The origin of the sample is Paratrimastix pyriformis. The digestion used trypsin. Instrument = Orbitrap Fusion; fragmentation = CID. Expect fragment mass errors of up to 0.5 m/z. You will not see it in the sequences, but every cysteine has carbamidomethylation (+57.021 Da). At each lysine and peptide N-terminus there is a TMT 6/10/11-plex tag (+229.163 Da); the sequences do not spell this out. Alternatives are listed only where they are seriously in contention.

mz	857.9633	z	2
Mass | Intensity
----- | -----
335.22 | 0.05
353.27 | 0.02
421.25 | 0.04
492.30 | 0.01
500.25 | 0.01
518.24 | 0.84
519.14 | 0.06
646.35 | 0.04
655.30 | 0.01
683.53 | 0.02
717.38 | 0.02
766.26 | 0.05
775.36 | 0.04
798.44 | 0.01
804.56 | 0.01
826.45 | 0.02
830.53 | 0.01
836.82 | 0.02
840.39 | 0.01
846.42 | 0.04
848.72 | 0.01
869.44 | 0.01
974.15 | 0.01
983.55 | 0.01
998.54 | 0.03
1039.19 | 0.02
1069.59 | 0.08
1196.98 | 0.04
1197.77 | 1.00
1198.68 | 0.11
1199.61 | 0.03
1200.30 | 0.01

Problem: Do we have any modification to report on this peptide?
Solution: Negative.

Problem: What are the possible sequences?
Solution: QILVDAEAQPPSAF
Reliability: almost certain

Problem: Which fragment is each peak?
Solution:
mz,ion
421.25,y4
518.24,y5
646.35,y6
717.38,y7
846.42,y8
683.53,b4
998.54,b7
1069.59,b8
1197.77,b9
519.14,y5 13C
1198.68,b9 13C

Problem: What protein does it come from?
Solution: Pyruvate kinase (PAPYR_3216, A0ABQ8UQ29), residues 336 to 349 (other genes whose proteins hold it: 1).

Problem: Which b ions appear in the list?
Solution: b4, b7, b8 and b9.

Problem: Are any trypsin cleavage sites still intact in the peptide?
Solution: Missed cleavages: none.

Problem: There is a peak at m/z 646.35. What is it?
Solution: The signal at m/z 646.35 is annotated y6: the last 6 residues (QPPSAF), charge 1+.